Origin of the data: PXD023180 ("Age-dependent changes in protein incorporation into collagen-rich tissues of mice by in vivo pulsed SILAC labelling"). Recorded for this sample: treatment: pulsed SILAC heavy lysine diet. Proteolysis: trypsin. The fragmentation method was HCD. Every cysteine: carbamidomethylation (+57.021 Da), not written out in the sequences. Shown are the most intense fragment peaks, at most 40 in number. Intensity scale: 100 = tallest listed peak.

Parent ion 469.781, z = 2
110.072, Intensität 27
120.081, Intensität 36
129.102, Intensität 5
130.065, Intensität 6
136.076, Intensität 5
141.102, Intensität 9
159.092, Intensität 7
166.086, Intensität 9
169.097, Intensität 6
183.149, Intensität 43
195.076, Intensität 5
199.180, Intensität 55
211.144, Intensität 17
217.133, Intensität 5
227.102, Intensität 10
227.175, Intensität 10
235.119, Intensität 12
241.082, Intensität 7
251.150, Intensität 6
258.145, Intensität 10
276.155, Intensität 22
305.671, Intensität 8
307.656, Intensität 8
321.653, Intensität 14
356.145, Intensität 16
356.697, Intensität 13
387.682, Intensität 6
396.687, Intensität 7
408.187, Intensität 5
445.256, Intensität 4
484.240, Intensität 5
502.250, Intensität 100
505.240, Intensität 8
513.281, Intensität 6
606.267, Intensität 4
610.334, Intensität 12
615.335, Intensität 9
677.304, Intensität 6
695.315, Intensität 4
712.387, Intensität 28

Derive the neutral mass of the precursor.
That works out to 937.547 Da: (m/z − 1.00728) × 2.

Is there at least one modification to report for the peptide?
Negative.

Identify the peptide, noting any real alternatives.
LLPLPEEK, probability 0.98

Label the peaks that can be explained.
y1-H2O = 129.102, internal LP-CO = 183.149, a2 = 199.180, internal LP = 211.144, internal PE = 227.102, b2 = 227.175, y2-H2O = 258.145, y2 = 276.155, internal PEE = 356.145, y6++ = 356.697, y4-H2O = 484.240, y4 = 502.250, y5 = 615.335, y6 = 712.387

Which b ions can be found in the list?
b2.